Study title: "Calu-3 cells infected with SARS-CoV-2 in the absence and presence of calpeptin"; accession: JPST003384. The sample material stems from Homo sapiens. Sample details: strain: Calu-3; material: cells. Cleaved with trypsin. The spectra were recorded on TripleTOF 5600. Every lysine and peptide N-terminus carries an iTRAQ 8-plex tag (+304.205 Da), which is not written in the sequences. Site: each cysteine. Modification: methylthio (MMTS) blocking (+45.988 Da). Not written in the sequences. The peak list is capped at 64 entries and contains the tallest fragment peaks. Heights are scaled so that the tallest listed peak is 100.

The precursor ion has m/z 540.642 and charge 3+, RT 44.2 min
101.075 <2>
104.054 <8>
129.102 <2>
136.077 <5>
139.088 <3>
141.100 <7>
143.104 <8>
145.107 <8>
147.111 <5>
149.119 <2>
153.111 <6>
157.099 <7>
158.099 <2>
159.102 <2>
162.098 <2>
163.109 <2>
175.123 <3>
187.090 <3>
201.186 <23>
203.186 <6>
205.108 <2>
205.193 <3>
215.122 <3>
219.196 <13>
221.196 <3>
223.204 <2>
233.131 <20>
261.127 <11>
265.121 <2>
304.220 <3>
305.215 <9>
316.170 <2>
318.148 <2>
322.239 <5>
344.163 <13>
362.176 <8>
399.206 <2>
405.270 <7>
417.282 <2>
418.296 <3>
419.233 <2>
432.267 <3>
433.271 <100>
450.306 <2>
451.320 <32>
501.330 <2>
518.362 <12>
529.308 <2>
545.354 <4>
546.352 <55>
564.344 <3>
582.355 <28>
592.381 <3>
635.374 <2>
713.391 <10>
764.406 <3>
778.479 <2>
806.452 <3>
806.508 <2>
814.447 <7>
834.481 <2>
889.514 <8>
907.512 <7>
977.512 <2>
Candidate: QIPYTMMK (99%)
Molecular formula: C59[13C]14H122N16[15N]2O18S2; Intensity explained: 55%; Bonds covered: 7 of 7; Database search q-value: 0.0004; Protein match: Solute carrier family 25 member 3 (SLC25A3, Q00325); Position in protein: 227-234; Taxon: Homo sapiens; Observed mass: 1618.904 Da; Order not shown by the fragments: none
Peak annotations: [(104.05, "imm(M)"), (136.08, "imm(Y)"), (399.21, "y4-NH3++"), (405.27, "a1"), (433.27, "b1"), (451.32, "y1"), (518.36, "a2"), (546.35, "b2"), (564.34, "y2-H2O"), (582.36, "y2"), (713.39, "y3"), (814.45, "y4"), (889.51, "b5-H2O"), (907.51, "b5"), (977.51, "y5")]